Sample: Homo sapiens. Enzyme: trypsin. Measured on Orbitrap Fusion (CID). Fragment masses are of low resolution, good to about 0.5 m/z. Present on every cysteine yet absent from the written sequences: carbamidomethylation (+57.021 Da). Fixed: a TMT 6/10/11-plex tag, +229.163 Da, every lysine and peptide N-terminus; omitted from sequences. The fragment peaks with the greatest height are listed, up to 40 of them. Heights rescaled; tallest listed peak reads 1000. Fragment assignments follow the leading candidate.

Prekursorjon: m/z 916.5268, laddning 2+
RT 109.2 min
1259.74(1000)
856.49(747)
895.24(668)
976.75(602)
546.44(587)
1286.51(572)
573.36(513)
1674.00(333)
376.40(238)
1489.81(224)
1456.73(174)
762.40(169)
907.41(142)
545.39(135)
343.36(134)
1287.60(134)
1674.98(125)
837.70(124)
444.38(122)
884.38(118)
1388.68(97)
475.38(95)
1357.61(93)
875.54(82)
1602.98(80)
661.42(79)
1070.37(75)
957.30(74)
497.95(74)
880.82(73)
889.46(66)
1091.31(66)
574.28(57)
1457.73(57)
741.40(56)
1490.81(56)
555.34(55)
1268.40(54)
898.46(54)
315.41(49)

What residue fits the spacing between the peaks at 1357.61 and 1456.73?
The difference is 99.12, which corresponds to valine (V), residue mass 99.07.

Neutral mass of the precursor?
1831.039 Da, calculated as (m/z − 1.00728) × 2.

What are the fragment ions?
376.40: y(1) | 475.38: y(2) | 546.44: y(3) | 661.42: y(4) | 762.40: y(5) | 875.54: y(6) | 976.75: y(7) | 1259.74: y(10) | 1388.68: y(11) | 1489.81: y(12) | 343.36: b(1) | 444.38: b(2) | 573.36: b(3) | 741.40: b(5) | 856.49: b(6) | 957.30: b(7) | 1070.37: b(8) | 1286.51: b(10) | 1357.61: b(11) | 1456.73: b(12) | 555.34: b(3)-H2O | 315.41: a(1) | 545.39: a(3) | 907.41: precursor-H2O(2+) | 574.28: b(3) M+1 | 1287.60: b(10) M+1 | 1457.73: b(12) M+1 | 1490.81: y(12) M+1

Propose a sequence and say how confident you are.
LTEPADTITDAVK
Match probability: 99%